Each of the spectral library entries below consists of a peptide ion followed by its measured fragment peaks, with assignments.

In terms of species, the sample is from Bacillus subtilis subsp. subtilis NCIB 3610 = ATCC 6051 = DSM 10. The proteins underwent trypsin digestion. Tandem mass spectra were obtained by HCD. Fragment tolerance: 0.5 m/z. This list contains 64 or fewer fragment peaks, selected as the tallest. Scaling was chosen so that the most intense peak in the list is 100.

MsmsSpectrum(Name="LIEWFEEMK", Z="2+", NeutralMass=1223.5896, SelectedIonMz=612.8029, mz=[200.39, 201.18, 213.09, 215.11, 227.20, 228.20, 235.12, 243.16, 259.09, 270.07, 277.17, 278.17, 288.14, 298.16, 316.12, 334.15, 342.23, 356.17, 360.05, 372.13, 383.25, 389.16, 390.18, 406.11, 407.13, 410.21, 445.12, 463.13, 464.14, 471.25, 482.15, 496.59, 500.10, 518.21, 520.42, 536.19, 537.15, 542.22, 574.15, 575.31, 585.21, 592.16, 595.33, 603.90, 617.23, 647.31, 683.20, 684.22, 703.21, 705.30, 718.30, 721.17, 722.15, 819.20, 865.35, 869.31, 870.35, 980.35, 981.35, 998.36, 999.42, 1012.55, 1111.40, 1112.35], y=[5, 4, 17, 9, 52, 5, 4, 12, 8, 7, 16, 21, 7, 12, 10, 5, 5, 14, 10, 5, 9, 17, 5, 16, 21, 4, 12, 8, 4, 4, 5, 5, 5, 7, 5, 24, 8, 4, 8, 4, 4, 8, 6, 4, 11, 4, 42, 10, 5, 5, 6, 6, 4, 4, 4, 45, 18, 18, 10, 100, 50, 4, 12, 9], ann=["", "", "", "", "b2", "", "", "", "", "", "", "y2", "", "", "", "", "y5^2+", "b3", "", "", "", "y3-H2O", "", "", "y3", "", "", "", "", "", "", "", "", "y4-H2O", "", "y4", "y4 iso1", "b4", "", "", "", "", "", "prec-H2O^2+", "", "", "y5", "y5 iso1", "", "", "", "", "", "", "", "y6", "y6 iso1", "y7-H2O", "", "y7", "y7 iso1", "", "y8", "y8 iso1"])
Posterior probability: 99%